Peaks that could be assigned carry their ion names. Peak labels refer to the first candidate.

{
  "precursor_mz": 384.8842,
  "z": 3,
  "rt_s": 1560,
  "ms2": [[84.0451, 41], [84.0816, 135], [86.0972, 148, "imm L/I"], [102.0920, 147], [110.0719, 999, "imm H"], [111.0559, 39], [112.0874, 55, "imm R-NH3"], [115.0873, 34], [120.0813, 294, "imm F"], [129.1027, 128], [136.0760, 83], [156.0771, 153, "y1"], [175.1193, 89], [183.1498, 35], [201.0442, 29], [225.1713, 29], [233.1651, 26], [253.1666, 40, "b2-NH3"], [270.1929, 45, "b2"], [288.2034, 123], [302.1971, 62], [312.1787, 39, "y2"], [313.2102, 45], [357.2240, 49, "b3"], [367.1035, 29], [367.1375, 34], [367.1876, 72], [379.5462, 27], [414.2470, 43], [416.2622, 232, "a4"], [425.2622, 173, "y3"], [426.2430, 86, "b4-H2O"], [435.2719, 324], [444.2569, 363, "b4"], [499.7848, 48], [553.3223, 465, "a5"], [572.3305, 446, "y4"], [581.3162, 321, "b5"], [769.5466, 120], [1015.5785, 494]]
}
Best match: RLSSHFIRH
How sure: confident, 99%
Mods: none
Calculated monoisotopic mass: 1151.6312 Da
Precursor error: -0.4 ppm
Matched intensity: 64%
Cleavages seen: 7 of 8
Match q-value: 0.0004
Protein match: Zinc finger protein 771 (ZNF771, Q7L3S4)
Position in protein: 269-277
Order not fixed by the main ion series: R1-L2

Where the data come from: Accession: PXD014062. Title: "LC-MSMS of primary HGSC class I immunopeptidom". Taxonomy: Homo sapiens. Conditions of this sample: material: ovarian tumor tissue; clinical group: high-grade serous ovarian carcinoma; extract: MHC class I immunoprecipitated peptides (W6/32). The peptides were analyzed without enzymatic digestion. The measurements were made on Q Exactive HF.